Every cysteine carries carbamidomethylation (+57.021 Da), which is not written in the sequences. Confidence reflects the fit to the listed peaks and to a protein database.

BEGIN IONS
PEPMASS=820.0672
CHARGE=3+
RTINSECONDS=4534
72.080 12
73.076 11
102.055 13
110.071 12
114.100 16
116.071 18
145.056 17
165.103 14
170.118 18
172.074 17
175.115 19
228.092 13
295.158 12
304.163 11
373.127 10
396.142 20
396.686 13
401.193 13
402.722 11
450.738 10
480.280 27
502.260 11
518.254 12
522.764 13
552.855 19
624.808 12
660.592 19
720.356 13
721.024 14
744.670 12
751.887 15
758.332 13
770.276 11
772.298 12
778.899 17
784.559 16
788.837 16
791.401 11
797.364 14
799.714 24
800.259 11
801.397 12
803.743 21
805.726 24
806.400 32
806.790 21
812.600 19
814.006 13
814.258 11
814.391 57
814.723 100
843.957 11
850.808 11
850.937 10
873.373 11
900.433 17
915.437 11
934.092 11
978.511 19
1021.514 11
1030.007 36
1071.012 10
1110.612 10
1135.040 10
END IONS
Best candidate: unidentified
Measured neutral mass: 2457.180 Da

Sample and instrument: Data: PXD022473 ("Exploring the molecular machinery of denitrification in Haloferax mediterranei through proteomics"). This sample is of Haloferax mediterranei ATCC 33500 origin. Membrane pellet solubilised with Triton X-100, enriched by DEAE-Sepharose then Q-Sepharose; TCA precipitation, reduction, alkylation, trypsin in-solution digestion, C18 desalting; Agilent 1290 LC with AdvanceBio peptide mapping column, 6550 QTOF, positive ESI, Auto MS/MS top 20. Sample details: strain: R-4 (ATCC 33500); material: membrane fraction (detergent micelles); genotype: wild type; treatment: anaerobic with 50 mM nitrate (denitrifying); time: 6 days anaerobic incubation; medium: 20% salt water with 0.5% yeast extract; extract: Triton X-100 solubilised membrane proteins; method: reversed-phase peptide LC, positive ESI QTOF, Auto MS/MS. The digestion used trypsin. Ions fragmented via CID.